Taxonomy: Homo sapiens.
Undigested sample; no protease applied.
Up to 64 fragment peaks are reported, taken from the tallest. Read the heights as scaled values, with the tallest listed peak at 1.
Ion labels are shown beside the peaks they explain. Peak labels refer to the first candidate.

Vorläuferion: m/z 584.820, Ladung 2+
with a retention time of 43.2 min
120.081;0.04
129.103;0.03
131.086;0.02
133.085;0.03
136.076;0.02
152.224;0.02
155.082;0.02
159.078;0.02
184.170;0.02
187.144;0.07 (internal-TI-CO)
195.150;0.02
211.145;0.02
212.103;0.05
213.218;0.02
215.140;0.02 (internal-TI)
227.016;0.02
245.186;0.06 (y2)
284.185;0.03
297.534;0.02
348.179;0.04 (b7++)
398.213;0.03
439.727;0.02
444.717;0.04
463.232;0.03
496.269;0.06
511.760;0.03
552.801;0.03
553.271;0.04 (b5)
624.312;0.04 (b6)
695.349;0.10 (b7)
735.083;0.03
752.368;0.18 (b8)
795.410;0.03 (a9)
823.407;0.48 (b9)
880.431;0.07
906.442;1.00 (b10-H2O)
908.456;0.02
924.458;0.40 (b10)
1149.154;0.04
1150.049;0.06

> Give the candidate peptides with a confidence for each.
PRSPDAAGATIL, high